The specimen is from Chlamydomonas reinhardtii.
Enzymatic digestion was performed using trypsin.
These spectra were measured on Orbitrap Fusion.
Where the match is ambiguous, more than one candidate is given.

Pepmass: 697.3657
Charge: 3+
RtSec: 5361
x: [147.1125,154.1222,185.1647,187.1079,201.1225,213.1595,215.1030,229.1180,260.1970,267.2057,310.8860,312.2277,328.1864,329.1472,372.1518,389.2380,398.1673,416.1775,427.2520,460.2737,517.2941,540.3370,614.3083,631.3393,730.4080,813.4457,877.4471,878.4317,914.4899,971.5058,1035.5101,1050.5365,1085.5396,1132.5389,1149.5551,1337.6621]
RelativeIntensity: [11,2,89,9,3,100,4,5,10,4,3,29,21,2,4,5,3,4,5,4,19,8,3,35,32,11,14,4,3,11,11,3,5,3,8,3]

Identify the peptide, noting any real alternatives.
1) VLVIDVNSTNGTM[+15.9949]VNGAEIK: 99%

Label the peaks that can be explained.
y1 = 147.1125, y2 = 260.1970, y3 = 389.2380, y4 = 460.2737, y5 = 517.2941, y6 = 631.3393, y7 = 730.4080, y8 = 877.4471, y10 = 1035.5101, y11 = 1149.5551, b2 = 213.1595, b3 = 312.2277, b5 = 540.3370, y6-NH3 = 614.3083, y8-CH4SO = 813.4457, y9-CH4SO = 914.4899, y11-NH3 = 1132.5389, a2 = 185.1647, int. DV-CO = 187.1079, int. ID-CO = 201.1225, int. DV = 215.1030, int. ID = 229.1180, int. VID = 328.1864, int. DVN = 329.1472, int. NGAE = 372.1518, int. DVNS = 416.1775, int. VIDV = 427.2520

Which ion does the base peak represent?
m/z 213.1595 is b2: the first 2 residues (VL), charge 1+.

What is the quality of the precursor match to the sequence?
Computed m/z 697.3648, giving +1.3 ppm error.

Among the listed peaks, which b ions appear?
b2, b3 and b5.